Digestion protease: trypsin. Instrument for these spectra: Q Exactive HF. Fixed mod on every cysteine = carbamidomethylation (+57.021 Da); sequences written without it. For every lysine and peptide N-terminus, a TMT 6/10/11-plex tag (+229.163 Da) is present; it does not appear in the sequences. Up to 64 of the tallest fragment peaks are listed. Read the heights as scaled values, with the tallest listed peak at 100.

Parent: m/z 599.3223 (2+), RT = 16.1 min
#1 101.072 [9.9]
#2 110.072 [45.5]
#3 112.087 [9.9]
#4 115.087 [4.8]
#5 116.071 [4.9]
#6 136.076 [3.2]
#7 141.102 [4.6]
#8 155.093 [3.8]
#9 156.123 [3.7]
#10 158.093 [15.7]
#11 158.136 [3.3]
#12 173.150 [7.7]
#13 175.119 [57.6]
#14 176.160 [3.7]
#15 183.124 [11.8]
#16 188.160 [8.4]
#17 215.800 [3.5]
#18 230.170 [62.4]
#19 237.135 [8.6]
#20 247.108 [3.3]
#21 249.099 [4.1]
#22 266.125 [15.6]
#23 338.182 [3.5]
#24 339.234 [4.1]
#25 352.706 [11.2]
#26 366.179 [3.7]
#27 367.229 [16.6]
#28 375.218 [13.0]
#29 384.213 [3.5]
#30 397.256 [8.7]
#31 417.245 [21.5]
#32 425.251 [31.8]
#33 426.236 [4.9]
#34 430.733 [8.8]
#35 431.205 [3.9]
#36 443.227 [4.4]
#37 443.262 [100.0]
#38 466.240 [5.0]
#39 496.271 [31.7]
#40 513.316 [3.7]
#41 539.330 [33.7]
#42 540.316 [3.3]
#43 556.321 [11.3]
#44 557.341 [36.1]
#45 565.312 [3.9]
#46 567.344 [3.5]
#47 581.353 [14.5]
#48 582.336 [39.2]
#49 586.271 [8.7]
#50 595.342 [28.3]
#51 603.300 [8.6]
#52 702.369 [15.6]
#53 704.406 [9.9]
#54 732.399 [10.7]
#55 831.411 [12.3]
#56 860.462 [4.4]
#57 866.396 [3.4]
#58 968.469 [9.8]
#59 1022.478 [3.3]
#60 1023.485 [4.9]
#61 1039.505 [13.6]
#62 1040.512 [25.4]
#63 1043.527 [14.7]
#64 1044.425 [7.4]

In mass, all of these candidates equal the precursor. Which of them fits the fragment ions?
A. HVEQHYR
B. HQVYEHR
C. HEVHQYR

Chosen: C (HEVHQYR). Matched b and y ions per candidate: 8 for A, 3 for B and 12 for C.

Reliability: very strong, 99%
Identified fragments:
101.072,immonium Q
110.072,immonium H
112.087,immonium R-NH3
136.076,immonium Y
158.093,y1-NH3+
175.119,y1+
230.170,cleaved tag
338.182,y2+
339.234,a1+
366.179,internal EVH
367.229,b1+
430.733,b5++
466.240,y3+
496.271,b2+
567.344,a3+
586.271,y4-NH3+
595.342,b3+
603.300,y4+
702.369,y5+
704.406,a4+
732.399,b4+
831.411,y6+
860.462,b5+